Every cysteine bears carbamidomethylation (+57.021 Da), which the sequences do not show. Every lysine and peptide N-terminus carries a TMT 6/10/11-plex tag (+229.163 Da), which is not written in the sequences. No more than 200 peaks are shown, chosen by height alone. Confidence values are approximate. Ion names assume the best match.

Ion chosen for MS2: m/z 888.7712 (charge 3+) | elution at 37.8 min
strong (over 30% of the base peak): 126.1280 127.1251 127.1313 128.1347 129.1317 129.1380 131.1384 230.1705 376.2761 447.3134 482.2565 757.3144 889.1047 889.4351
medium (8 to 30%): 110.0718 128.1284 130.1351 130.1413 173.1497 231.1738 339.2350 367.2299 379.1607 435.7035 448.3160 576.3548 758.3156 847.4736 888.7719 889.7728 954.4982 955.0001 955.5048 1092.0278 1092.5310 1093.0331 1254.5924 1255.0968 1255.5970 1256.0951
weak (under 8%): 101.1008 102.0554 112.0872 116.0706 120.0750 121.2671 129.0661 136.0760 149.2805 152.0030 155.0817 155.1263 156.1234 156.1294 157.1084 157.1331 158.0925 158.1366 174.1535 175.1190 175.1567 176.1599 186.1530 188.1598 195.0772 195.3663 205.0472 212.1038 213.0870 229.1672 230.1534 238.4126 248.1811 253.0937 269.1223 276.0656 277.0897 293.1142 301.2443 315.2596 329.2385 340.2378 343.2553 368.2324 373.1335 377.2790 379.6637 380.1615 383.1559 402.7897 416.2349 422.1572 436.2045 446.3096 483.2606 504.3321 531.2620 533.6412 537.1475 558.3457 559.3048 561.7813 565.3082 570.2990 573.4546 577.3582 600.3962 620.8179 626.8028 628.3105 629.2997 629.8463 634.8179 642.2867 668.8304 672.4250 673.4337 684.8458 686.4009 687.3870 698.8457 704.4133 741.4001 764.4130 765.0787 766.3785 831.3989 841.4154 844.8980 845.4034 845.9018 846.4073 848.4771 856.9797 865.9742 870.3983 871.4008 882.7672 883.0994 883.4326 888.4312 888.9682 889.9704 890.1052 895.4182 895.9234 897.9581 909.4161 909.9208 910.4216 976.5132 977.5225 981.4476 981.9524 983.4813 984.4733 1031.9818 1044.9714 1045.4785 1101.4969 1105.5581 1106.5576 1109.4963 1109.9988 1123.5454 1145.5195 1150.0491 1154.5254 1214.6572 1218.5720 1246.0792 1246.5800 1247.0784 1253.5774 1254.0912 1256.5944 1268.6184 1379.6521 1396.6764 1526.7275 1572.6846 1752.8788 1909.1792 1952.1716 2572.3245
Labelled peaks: 376.2761 = y1 +K, 447.3134 = y2 +A, 576.3548 = y3 +E, 704.4133 = y4 +Q, 847.4736 = y5 +E[Methyl], 976.5132 = y6 +E, 1105.5581 = y7 +E, 841.4154 = y11^2, 897.9581 = y12^2 +L, 954.4982 = y13^2 +L, 1092.0278 = y15^2 +CD, 367.2299 = b1 +H, 482.2565 = b2 +D, 642.2867 = b3 +C, 757.3144 = b4 +D, 379.1607 = b4^2, 870.3983 = b5 +L, 435.7035 = b5^2, 983.4813 = b6 +L, 570.2990 = b7^2 +R, 1268.6184 = b8 +E, 634.8179 = b8^2, 1396.6764 = b9 +Q, 698.8457 = b9^2, 844.8980 = b11^2 +YE, 909.4161 = b12^2 +E, 1044.9714 = b14^2 +E[Methyl]Q, 1109.4963 = b15^2 +E, 558.3457 = y3-H2O, 686.4009 = y4-H2O, 687.3870 = y4-NH3, 561.7813 = b7-NH3^2, 1379.6521 = b9-NH3, 339.2350 = a1, 882.7672 = prec-H2O^3, 888.7719 = prec^3, 276.0656 = internal DC, 293.1142 = internal YE, 422.1572 = internal YEE, 102.0554 = Imm-E, 110.0718 = Imm-H, 112.0872 = Imm-R-NH3, 136.0760 = Imm-Y, 230.1705 = cleaved tag, 126.1280 = tag reporter, 127.1251 = tag reporter, 127.1313 = tag reporter, 128.1284 = tag reporter, 128.1347 = tag reporter, 129.1317 = tag reporter, 129.1380 = tag reporter, 130.1351 = tag reporter, 130.1413 = tag reporter, 131.1384 = tag reporter, 231.1738 = cleaved tag M+1, 340.2378 = a1 M+1, 368.2324 = b1 M+1, 377.2790 = y1 M+1, 379.6637 = b4^2 M+1, 380.1615 = b4^2 M+2, 436.2045 = b5^2 M+1, 448.3160 = y2 M+1, 483.2606 = b2 M+1, 577.3582 = y3 M+1, 758.3156 = b4 M+1, 845.4034 = b11^2 M+1, 845.9018 = b11^2 M+2, 846.4073 = b11^2 M+3, 848.4771 = y5 M+1, 871.4008 = b5 M+1, 883.0994 = prec-H2O^3 M+1, 883.4326 = prec-H2O^3 M+2, 889.1047 = prec^3 M+1, 889.4351 = prec^3 M+2, 889.7728 = prec^3 M+3, 909.9208 = b12^2 M+1, 910.4216 = b12^2 M+2, 955.0001 = y13^2 M+1, 955.5048 = y13^2 M+2, 977.5225 = y6 M+1, 1045.4785 = b14^2 M+1, 1092.5310 = y15^2 M+1, 1093.0331 = y15^2 M+2, 1106.5576 = y7 M+1, 1109.9988 = b15^2 M+1
ID: HDCDLLREQYEEE[Methyl]QEAK
Est. probability: 0.90
Chemical formula: C107[13C]8H180N28[15N]2O40S; Monoisotopic mass: 2663.2903 Da; Intensity explained: 80%; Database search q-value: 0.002; Measured neutral mass: 2663.292 Da; Order not shown by the fragments: none

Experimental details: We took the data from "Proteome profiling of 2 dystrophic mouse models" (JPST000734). The sample was sourced from Mus musculus. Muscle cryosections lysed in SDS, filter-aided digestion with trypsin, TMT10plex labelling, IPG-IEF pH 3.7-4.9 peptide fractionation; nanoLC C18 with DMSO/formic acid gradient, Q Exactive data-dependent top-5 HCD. Recorded for this sample: strain: C57BL/6 background; material: tibialis anterior muscle; health: mixed: healthy and Duchenne muscular dystrophy models; multiplexed genotypes: wild type, mdx, mdx52 (3 mice each); fraction: IEF fraction 40. The peptides result from digestion with trypsin. The instrument in this experiment was Q Exactive; ions were fragmented by HCD.